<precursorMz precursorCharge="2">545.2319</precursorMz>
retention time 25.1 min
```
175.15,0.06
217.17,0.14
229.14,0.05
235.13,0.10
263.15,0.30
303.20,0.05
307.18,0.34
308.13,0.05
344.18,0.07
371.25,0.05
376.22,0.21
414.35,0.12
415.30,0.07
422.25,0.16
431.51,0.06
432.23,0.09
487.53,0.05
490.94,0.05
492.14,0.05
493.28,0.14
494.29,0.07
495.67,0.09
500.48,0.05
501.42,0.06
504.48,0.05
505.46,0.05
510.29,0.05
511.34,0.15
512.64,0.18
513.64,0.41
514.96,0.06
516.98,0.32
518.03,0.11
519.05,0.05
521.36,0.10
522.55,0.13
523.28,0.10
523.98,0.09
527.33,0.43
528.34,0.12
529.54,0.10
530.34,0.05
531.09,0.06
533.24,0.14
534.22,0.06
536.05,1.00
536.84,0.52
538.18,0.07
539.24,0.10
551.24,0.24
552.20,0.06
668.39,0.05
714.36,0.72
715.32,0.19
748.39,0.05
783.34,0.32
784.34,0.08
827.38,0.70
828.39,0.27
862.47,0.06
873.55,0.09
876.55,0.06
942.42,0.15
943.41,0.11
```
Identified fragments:
ion	m/z
a2	235.13
b2	263.15
y2	307.18
b3	376.22
y6++	414.35
y3	422.25
b4-H2O	521.36
y4-H2O	533.24
parent-H2O++	536.05
b4	539.24
y4	551.24
y4 13C	552.20
b5	668.39
y5	714.36
y5 13C	715.32
b6	783.34
b6 13C	784.34
y6	827.38
y6 13C	828.39
y7	942.42
b7	943.41
Putative peptide: FDLYEDC[+57.0215]K, probability 99%
Formula: C48H68N10O17S; Theoretical neutral mass: 1088.4485 Da; Bond coverage: 7 of 7; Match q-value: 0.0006; Stretches of unproven order: none

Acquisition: The sample: run type: standard; material: synthetic tryptic peptide pool. MS/MS on Orbitrap Fusion ETD, fragmentation by CID. Fragment tolerance: 0.5 m/z. Source: synthetic peptides.